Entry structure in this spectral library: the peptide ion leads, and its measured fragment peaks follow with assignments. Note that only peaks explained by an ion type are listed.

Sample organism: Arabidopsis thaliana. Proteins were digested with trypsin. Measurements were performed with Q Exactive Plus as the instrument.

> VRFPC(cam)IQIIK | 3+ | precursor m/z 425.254
101.071 : 9 = imm Q
112.087 : 5 = imm R-NH3
120.081 : 100 = b2-NH3++
129.102 : 88 = y1-H2O
130.087 : 29 = y1-NH3
147.113 : 48 = y1
202.126 : 8 = b3++
239.150 : 13 = b2-NH3
242.187 : 6 = y2-H2O
250.653 : 4 = b4++
256.176 : 13 = b2
260.196 : 19 = y2
355.232 : 6 = internal IQI
373.280 : 12 = y3
375.249 : 4 = a3
403.245 : 48 = b3
483.330 : 7 = y4-H2O
484.316 : 20 = y4-NH3
501.343 : 17 = y4
614.420 : 10 = y5
632.329 : 9 = a5
660.328 : 36 = b5
773.412 : 4 = b6
901.471 : 5 = b7
Confidence: 0.99